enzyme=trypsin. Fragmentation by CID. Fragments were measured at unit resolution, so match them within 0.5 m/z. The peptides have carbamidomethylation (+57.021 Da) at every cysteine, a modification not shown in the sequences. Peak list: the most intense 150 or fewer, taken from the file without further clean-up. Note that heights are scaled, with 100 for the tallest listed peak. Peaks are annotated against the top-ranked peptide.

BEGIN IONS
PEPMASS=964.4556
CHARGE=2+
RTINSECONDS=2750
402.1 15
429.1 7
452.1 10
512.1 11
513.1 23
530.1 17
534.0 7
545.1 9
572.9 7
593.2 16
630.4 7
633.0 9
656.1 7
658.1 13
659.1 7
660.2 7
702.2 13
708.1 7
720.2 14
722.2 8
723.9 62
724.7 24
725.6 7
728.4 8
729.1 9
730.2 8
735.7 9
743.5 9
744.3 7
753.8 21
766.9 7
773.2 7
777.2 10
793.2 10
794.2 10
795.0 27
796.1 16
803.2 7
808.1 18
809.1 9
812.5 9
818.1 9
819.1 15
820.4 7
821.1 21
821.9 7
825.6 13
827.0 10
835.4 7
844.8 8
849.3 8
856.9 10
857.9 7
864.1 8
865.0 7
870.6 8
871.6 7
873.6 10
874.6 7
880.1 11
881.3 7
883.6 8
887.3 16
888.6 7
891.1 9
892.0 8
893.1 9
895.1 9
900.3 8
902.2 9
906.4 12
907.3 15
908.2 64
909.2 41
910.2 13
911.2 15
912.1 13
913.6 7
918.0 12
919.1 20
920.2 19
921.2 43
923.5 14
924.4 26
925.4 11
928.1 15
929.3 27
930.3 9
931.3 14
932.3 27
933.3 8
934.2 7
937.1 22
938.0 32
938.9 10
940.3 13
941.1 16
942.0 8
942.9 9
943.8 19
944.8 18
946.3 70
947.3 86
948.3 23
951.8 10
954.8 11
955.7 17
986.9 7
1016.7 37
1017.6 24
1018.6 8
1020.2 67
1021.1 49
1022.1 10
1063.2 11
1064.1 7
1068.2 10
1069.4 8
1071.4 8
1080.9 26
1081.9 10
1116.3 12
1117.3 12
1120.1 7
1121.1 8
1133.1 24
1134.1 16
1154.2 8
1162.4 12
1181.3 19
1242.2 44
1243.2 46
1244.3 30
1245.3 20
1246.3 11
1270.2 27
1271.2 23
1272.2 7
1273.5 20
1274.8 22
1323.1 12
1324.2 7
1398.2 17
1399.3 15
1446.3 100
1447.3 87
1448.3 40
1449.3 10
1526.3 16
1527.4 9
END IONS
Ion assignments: 402.1 y4, 530.1 y5, 545.1 b5, 658.1 b6, 659.1 b6 isotope, 777.2 b7-H2O, 795.0 b7, 796.1 b7 isotope, 808.1 y7, 809.1 y7 isotope, 891.1 b8-NH3 or b16 2+, 908.2 b8, 909.2 b8 isotope, 1020.2 y9, 1021.1 y9 isotope, 1120.1 b10, 1133.1 y10, 1134.1 y10 isotope, 1270.2 y11, 1271.2 y11 isotope, 1398.2 b12, 1399.3 b12 isotope, 1526.3 b13, 1527.4 b13 isotope
Candidate sequences:
1) DATQEIHLPDYDQPASK (99%)
Monoisotopic mass: 1926.8959 Da; Mass error: +0.4 ppm; Share of listed intensity explained: 21%; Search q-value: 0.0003; Measured neutral mass: 1926.897 Da; Residues whose order the peaks leave open: D1-E5, P9-D10, Y11-D12, P14-K17